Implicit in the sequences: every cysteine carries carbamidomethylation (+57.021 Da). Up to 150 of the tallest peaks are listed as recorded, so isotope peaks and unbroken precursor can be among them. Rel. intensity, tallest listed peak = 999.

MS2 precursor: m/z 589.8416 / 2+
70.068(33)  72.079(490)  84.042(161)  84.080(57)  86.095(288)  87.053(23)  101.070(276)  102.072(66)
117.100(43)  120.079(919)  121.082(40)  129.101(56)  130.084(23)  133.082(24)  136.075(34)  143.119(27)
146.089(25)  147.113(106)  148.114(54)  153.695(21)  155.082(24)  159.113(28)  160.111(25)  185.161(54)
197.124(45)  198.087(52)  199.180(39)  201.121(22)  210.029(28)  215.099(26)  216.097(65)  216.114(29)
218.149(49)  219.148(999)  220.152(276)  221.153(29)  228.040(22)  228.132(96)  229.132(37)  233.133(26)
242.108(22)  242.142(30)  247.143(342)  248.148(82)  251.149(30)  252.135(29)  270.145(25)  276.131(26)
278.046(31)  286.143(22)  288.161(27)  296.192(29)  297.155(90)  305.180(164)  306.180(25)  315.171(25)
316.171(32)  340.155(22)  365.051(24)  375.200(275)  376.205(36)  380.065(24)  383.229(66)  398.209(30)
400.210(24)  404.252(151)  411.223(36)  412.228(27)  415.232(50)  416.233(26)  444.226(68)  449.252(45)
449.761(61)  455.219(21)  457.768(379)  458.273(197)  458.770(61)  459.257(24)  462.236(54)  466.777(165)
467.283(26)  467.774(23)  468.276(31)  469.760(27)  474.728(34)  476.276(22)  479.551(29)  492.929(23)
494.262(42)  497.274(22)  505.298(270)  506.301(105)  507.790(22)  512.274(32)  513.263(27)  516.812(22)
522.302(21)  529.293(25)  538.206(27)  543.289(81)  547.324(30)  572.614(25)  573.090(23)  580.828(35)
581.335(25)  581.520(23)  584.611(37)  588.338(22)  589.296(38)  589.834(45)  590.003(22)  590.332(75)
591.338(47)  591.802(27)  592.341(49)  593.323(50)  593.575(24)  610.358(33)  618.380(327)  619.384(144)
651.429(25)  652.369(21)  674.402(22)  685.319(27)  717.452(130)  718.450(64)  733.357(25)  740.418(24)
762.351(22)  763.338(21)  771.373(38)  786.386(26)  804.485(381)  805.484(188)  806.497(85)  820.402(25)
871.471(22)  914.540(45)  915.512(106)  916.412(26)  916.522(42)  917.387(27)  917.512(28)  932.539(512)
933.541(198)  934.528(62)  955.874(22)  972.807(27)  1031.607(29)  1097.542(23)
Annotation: 72.079 is Imm-V; 84.080 is Imm-K-NH3; 86.095 is Imm-L/I; 101.070 is Imm-Q; 102.072 is Imm-Q iso1; 120.079 is Imm-F; 121.082 is Imm-F iso1; 129.101 is y1-H2O; 130.084 is y1-NH3; 147.113 is y1; 198.087 is internal QS-H2O; 201.121 is y2-NH3; 216.097 is internal QS; 218.149 is y2; 219.148 is a2; 220.152 is a2 iso1; 228.132 is internal VQ; 229.132 is b2-H2O; 247.143 is b2; 248.148 is b2 iso1; 288.161 is y3-NH3; 305.180 is y3; 306.180 is y3 iso1; 375.200 is b3; 376.205 is b3 iso1; 404.252 is y4; 444.226 is b4-H2O; 457.768 is y9-H2O^2; 458.273 is y9-H2O^2 iso1; 458.770 is y9-H2O^2 iso2; 462.236 is b4; 466.777 is y9^2; 467.283 is y9^2 iso1; 505.298 is y5; 506.301 is y5 iso1; 507.790 is y10-NH3^2; 543.289 is b5-H2O; 580.828 is prec-H2O^2; 581.335 is prec-H2O^2 iso1; 618.380 is y6; 619.384 is y6 iso1; 717.452 is y7; 718.450 is y7 iso1; 804.485 is y8; 805.484 is y8 iso1; 914.540 is y9-H2O; 915.512 is y9-NH3; 916.522 is y9-NH3 iso1; 932.539 is y9; 933.541 is y9 iso1; 1031.607 is y10
Leading candidate: FVQSVLTVSAK
Match confidence: 99%
Theoretical neutral mass: 1177.6707 Da
Intensity explained: 73%
Bond coverage: 10 of 10
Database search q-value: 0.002
Order taken from the database: none

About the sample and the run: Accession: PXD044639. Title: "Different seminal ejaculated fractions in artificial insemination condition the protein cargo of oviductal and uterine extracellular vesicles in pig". The sample derives from Sus scrofa domesticus. The sample: strain: Large White x Landrace crossbred sows; time: day 6 after onset of estrus or insemination; method: Agilent 6550 Q-TOF, reversed-phase C18, positive ESI, auto MS/MS. Peptides were produced with trypsin as the protease. Fragmentation method: CID.